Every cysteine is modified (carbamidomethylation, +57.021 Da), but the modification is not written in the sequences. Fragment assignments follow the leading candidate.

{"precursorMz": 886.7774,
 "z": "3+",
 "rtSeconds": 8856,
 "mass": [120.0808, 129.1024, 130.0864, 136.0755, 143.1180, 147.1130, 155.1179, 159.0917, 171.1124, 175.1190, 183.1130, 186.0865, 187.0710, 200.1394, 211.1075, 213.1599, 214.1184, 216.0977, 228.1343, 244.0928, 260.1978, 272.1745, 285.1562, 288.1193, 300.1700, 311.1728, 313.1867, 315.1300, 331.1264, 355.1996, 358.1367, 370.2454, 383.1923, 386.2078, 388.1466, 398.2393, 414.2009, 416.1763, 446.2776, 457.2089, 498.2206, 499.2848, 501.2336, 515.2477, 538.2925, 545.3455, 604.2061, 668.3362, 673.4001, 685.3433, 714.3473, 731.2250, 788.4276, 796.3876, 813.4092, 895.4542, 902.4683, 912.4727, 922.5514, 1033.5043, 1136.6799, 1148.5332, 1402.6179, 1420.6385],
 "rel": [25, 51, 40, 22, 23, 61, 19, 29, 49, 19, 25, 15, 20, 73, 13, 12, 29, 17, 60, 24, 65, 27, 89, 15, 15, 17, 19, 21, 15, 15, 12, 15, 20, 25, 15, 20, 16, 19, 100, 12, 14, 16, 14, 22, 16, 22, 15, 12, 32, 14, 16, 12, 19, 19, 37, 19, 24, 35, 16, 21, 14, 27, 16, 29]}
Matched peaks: 147.11 [y1 +K], 260.20 [y2 +L], 446.28 [y3 +W], 545.35 [y4 +V], 673.40 [y5 +Q], 788.43 [y6 +D], 902.47 [y7 +N], 1033.50 [y8 +M], 1148.53 [y9 +D], 1420.64 [y12 +GSQ], 171.11 [b2 +VA], 285.16 [b3 +N], 398.24 [b4 +L], 499.28 [b5 +T], 685.34 [b7 +GE], 813.41 [b8 +Q], 912.47 [b9 +V], 129.10 [y1-H2O], 130.09 [y1-NH3], 386.21 [y6-NH3++], 1402.62 [y12-H2O], 538.29 [b6-H2O], 668.34 [b7-NH3], 796.39 [b8-NH3], 895.45 [b9-NH3], 143.12 [a2], 370.25 [a4], 186.09 [internal AN], 187.07 [internal GE], 200.14 [internal NL-CO], 214.12 [internal VN], 216.10 [internal SQ], 228.13 [internal NL], 244.09 [internal QD], 272.17 [internal WL-CO], 288.12 [internal TGE], 300.17 [internal WL], 313.19 [internal VVN], 315.13 [internal GEQ], 331.13 [internal SQD], 358.14 [internal NDQ], 388.15 [internal GSQD], 416.18 [internal TGEQ], 159.09 [Imm-W]
Suggested sequence: VANLTGEQVVNIGSQDMNDQVWLK, 0.99
Formula: C114H184N32O39S | Calculated monoisotopic mass: 2657.3119 Da | Intensity explained: 80% | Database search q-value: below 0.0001 | Protein's organism: Proteus mirabilis | Neutral mass: 2657.310 Da | Stretches of unproven order: V1-A2, G6-E7, V10-I12, G13-Q15

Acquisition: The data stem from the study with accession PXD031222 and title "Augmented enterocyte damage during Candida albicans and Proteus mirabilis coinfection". The study covers Candida albicans and Proteus mirabilis HI4320. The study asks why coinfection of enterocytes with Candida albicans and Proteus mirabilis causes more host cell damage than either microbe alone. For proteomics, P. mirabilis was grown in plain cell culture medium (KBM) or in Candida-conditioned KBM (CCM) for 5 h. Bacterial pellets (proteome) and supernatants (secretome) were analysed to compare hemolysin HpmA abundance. Sample conditions: strain: HI4320; medium: KBM cell culture medium; treatment: none (unconditioned medium); time: 5 h. Proteins were proteolysed with trypsin. The instrument in this experiment was Q Exactive HF.